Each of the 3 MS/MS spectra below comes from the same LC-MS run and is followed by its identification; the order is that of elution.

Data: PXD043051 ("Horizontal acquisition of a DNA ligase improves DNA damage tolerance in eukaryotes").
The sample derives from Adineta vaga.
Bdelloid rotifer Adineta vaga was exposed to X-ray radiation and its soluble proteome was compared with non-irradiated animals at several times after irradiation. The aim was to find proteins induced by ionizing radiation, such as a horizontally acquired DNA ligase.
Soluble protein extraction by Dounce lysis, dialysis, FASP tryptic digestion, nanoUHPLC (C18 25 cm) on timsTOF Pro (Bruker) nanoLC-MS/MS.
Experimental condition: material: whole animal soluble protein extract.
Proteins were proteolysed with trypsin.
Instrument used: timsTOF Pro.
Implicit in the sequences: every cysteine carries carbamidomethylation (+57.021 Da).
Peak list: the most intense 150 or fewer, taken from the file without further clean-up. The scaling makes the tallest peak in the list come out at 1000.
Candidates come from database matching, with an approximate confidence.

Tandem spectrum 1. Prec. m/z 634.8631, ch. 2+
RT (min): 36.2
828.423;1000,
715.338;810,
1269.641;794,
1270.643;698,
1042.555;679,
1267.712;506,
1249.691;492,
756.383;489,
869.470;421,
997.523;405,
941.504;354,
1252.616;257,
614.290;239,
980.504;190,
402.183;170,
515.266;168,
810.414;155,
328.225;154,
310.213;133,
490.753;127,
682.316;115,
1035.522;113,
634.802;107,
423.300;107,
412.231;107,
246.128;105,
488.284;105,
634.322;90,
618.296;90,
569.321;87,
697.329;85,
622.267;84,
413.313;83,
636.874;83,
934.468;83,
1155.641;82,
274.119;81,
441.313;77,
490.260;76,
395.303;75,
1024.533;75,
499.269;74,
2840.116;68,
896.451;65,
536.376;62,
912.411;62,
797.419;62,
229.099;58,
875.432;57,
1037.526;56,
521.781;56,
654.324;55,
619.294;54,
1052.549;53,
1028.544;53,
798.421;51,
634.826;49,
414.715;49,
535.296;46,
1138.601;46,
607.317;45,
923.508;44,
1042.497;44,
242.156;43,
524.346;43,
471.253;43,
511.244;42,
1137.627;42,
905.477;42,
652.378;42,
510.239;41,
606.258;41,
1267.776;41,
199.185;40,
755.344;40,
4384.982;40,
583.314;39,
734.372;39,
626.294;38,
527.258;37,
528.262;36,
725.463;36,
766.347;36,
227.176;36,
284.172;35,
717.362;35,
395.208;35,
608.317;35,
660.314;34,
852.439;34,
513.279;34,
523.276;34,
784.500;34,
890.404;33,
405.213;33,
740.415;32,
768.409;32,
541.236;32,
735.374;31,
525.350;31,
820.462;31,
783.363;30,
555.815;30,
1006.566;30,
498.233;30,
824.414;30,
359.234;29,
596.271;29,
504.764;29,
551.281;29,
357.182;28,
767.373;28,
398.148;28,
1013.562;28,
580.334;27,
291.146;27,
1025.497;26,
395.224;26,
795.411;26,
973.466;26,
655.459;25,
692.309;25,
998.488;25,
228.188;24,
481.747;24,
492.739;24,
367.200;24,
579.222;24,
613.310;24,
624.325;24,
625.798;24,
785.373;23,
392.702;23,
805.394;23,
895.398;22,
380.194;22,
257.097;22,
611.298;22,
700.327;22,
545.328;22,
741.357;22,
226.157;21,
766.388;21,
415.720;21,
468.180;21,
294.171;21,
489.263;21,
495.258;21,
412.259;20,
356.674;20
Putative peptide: LLTILTSDQHK (99%)
Fragment ions: y2 at 284.17, y3 at 412.23, y4 at 527.26, y5 at 614.29, y6 at 715.34, y7 at 828.42, y7^2 at 414.72, y8 at 941.50, y8^2 at 471.25, y9 at 1042.56, y9^2 at 521.78, y10 at 1155.64, b2 at 227.18, b3 at 328.23, y3-17 at 395.21, y6-18 at 697.33, y7-18 at 810.41, y10-18 at 1137.63, y10-18^2 at 569.32, b3-18 at 310.21, b4-18 at 423.30, b5-18 at 536.38

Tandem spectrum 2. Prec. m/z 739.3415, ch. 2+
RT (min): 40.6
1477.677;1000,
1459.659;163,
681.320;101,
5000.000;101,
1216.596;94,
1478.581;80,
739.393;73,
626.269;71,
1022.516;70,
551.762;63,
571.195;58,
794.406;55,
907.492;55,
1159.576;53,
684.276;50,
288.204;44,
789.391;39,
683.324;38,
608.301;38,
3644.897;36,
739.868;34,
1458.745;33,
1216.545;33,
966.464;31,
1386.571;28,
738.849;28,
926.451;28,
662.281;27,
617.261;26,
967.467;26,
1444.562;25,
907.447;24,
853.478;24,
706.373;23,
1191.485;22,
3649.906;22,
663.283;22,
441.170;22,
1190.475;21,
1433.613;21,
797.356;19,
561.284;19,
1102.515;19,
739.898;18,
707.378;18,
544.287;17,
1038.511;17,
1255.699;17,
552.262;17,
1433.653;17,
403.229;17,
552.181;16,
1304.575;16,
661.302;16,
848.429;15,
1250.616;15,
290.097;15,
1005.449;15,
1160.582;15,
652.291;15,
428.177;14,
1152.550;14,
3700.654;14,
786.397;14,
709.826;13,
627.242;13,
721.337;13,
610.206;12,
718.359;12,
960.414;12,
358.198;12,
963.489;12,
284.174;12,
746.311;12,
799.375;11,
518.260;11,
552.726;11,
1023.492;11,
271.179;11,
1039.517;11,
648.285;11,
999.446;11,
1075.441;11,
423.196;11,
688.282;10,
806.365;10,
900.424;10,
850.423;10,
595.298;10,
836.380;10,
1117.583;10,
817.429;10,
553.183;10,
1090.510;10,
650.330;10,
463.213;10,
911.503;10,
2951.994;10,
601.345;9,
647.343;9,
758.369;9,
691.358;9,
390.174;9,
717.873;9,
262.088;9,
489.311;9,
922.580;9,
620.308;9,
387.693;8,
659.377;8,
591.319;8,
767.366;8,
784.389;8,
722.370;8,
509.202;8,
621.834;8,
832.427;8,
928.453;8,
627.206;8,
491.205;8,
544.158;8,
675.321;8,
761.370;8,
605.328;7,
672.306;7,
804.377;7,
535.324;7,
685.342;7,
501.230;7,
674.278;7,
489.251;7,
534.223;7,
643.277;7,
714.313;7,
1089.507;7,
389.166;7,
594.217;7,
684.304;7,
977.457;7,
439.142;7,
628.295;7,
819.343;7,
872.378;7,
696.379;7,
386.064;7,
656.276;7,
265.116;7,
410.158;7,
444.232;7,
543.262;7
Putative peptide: CTGHDLIYDDLR (99%)
Fragment ions: y2 at 288.20, y3 at 403.23, y4 at 518.26, y5 at 681.32, y6 at 794.41, y7 at 907.49, y8 at 1022.52, y9 at 1159.58, y10 at 1216.60, b2 at 262.09, b5 at 571.20, b6 at 684.28, b7 at 797.36, b8 at 960.41, b9 at 1075.44, b10 at 1190.48, b11^2 at 652.29, y2-17 at 271.18, y4-17 at 501.23, y11-18^2 at 650.33, b7-18^2 at 390.17, b11-18^2 at 643.28, precursor at 1477.68, GHDL internal at 423.20, y9 13C at 1160.58, b10 13C at 1191.49

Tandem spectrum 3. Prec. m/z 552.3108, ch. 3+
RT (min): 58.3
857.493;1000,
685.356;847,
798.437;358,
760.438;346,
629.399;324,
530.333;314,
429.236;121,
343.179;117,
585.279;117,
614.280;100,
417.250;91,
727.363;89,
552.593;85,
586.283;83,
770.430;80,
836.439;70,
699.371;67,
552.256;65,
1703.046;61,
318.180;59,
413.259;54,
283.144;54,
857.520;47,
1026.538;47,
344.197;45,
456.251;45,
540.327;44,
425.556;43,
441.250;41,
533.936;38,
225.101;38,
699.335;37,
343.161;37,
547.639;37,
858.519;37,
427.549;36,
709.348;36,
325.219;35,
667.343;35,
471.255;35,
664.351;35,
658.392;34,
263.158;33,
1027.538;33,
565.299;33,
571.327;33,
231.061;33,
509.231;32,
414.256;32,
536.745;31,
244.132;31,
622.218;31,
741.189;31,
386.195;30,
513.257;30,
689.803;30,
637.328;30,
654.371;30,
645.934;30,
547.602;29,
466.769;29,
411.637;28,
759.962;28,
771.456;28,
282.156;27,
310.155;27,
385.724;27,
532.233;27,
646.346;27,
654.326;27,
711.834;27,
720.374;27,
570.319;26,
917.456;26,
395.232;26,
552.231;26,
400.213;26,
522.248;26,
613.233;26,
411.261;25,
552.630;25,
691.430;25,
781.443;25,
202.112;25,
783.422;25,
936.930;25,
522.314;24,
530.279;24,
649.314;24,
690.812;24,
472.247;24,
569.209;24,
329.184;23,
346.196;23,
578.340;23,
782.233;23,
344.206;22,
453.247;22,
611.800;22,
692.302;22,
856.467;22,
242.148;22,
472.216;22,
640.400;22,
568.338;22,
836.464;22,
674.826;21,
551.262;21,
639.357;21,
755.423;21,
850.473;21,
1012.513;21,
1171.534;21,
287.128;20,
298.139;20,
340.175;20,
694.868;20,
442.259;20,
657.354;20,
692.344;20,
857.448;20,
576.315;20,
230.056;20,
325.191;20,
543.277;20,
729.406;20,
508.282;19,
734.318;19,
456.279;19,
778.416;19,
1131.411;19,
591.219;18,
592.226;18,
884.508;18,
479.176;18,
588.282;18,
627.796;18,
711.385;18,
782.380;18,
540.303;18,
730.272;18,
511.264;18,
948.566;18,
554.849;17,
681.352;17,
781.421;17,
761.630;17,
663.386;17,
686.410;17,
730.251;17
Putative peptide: VKDVGADIPMVLVGNK (99%)
Fragment ions: y3 at 318.18, y4 at 417.25, y5 at 530.33, y6 at 629.40, y7 at 760.44, y8 at 857.49, y15^2 at 778.42, b4 at 442.26, b6 at 570.32, b7 at 685.36, b7^2 at 343.18, b8 at 798.44, b10 at 1026.54, y2-17 at 244.13, y4-17 at 400.21, b3-18 at 325.19, b7-18 at 667.34, b8-17 at 781.42, a7 at 657.35, DVGA internal at 343.16, b10 13C at 1027.54